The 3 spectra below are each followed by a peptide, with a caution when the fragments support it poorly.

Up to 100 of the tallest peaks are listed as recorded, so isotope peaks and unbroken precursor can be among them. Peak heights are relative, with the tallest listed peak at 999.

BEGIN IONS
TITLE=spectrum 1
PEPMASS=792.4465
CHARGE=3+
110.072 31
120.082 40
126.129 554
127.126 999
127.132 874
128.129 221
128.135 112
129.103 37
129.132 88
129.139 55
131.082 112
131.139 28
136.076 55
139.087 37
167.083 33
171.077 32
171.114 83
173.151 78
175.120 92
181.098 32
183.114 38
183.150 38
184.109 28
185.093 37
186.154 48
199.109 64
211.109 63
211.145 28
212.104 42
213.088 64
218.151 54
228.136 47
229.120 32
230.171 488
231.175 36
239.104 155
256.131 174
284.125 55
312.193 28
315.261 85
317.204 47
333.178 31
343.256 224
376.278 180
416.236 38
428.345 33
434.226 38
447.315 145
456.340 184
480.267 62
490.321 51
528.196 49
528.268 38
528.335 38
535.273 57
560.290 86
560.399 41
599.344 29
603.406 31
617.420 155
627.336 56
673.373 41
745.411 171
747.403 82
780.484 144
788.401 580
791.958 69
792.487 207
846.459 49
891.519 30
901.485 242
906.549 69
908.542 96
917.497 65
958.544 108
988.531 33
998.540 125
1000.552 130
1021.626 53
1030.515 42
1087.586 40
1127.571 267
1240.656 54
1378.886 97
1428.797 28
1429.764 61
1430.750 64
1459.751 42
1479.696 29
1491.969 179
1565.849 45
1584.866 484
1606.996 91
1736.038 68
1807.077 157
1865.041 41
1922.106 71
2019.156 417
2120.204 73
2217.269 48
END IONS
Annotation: 376.278 y1 +K(+229.16), 317.204 b1 +(+229.16)-S, 673.373 b5, 901.485 b7 +ID, 998.540 b8 +P, 891.519 y14-18(2+), 120.082 F immonium, 230.171 cleaved tag, 126.129 reporter ion, 127.126 reporter ion, 127.132 reporter ion, 128.129 reporter ion, 128.135 reporter ion, 129.132 reporter ion, 129.139 reporter ion, 131.139 reporter ion, 231.175 cleaved tag 13C
Call: (+229.16)-SGTTPIDPAQTSFRLPTK(+229.16)
How sure: tentative

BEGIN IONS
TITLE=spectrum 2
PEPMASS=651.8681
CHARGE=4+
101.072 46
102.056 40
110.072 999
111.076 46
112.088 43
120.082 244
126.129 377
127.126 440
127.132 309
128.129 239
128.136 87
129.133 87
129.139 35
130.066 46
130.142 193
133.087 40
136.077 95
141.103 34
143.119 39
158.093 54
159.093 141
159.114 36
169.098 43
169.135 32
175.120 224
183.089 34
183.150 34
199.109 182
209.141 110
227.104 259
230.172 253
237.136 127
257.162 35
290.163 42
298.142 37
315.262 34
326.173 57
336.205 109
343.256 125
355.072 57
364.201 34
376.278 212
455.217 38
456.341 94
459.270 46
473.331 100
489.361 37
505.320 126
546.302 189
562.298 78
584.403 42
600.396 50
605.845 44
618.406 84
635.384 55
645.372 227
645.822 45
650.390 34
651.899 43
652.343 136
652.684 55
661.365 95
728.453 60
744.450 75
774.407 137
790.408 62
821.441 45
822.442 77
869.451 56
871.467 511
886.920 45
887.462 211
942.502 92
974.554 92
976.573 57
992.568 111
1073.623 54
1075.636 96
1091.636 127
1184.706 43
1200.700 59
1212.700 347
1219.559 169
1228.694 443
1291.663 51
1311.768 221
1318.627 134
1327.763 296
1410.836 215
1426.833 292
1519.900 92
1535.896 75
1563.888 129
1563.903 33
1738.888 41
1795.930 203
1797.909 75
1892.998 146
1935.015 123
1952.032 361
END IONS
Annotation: no assignments
Call: unidentified

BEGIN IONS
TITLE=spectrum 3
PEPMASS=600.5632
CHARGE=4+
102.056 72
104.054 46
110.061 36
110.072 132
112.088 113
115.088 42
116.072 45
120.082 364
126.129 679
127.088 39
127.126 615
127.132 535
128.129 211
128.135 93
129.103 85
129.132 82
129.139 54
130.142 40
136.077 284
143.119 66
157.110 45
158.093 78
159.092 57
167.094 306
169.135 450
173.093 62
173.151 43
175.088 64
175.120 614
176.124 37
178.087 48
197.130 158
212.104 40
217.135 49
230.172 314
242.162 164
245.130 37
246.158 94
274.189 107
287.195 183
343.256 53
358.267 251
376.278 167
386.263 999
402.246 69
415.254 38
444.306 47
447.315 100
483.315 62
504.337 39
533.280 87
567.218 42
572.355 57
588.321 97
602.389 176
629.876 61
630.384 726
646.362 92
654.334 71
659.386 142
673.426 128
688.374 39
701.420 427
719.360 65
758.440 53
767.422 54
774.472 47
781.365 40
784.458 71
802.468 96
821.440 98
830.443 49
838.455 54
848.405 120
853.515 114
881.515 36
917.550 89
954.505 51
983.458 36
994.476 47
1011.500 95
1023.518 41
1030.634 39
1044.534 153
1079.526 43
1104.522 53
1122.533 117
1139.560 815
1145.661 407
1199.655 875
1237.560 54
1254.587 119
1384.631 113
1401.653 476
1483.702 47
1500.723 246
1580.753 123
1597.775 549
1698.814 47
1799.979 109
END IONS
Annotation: 175.120 y1 +R, 444.306 y3 +IR, 688.374 y5 +DE, 1011.500 y7 +H(+57.02)E, 1139.560 y9 +GA, 1254.587 y10 +D, 1401.653 y11 +F, 1500.723 y12 +V, 1597.775 y13 +P, 1698.814 y14 +T, 287.195 b1 +(+229.16)-G, 386.263 b2 +V, 483.315 b3 +P, 630.384 b4 +F, 701.420 b5 +A, 802.468 b6 +T, 1145.661 b9 +PVF, 157.110 y1-18, 158.093 y1-17, 994.476 y7-17, 1122.533 y9-17, 1237.560 y10-17, 1384.631 y11-17, 1483.702 y12-17, 1580.753 y13-17, 784.458 b6-18, 881.515 b7-18, 358.267 a2, 602.389 a4, 673.426 a5, 774.472 a6, 169.135 internal-VP-28, 173.093 internal-AT, 197.130 internal-VP, 217.135 internal-PF-28, 245.130 internal-PF, 102.056 E immonium, 110.072 H immonium, 112.088 R-17 immonium, 120.082 F immonium, 230.172 cleaved tag, 126.129 reporter ion, 127.126 reporter ion, 127.132 reporter ion, 128.129 reporter ion, 128.135 reporter ion, 129.132 reporter ion, 129.139 reporter ion, 130.142 reporter ion, 176.124 y1 13C
Call: (+229.16)-GVPFATPVFDGAH(+57.02)EDEIRR
How sure: leaning

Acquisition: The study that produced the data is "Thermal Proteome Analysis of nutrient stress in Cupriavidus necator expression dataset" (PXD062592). This sample is of Cupriavidus necator H16 origin. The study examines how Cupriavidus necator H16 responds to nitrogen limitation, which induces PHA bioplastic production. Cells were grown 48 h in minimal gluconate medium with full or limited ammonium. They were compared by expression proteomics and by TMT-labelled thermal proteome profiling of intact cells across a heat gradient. Proteolysis was carried out with trypsin. Note that the instrument was Q Exactive. Note that fragments of known charge are reported as if singly charged.